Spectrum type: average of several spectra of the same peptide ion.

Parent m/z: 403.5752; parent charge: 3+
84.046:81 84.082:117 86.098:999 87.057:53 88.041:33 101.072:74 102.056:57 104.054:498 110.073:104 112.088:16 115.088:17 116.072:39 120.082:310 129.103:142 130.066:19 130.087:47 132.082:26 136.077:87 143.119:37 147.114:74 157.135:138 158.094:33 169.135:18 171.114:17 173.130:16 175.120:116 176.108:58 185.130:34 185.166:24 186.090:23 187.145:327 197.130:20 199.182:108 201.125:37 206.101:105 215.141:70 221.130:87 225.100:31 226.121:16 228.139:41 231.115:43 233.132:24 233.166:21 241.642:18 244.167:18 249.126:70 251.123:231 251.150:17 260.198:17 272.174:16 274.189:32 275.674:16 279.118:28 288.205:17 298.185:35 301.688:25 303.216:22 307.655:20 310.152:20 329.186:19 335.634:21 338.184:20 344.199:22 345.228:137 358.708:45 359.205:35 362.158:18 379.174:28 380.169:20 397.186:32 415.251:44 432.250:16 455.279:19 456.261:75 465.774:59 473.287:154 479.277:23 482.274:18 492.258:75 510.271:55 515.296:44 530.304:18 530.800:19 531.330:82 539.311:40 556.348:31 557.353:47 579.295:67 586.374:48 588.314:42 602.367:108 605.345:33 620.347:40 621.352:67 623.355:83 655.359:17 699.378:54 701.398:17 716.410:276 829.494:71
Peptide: TAHSILLQGIR
Match confidence: high, 99%
PTMs: none
Chemical formula: C53H93N17O15
Monoisotopic mass: 1207.7037 Da
Intensity explained: 32%
Cleavages seen: 8 of 10
Labelled peaks: 86.10 = imm. L/I | 473.29 = y4+ | 345.23 = y3+ | 175.12 = y1+ | 110.07 = imm. H | 623.36 = b6+ | 84.05 = imm. Q-NH3 | 456.26 = y4-NH3+ | 492.26 = b5-H2O+ | 101.07 = imm. Q | 510.27 = b5+ | 586.37 = y5+ | 158.09 = y1-NH3+ | 605.35 = b6-H2O+ | 397.19 = b4+ | 379.17 = b4-H2O+ | 338.18 = int HSI | 310.15 = b3+ | 455.28 = y4-H2O+ | 482.27 = a5+ | 288.21 = y2+ | 112.09 = imm. R-NH3

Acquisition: This one is from Escherichia coli. Tandem mass spectra were obtained by HCD.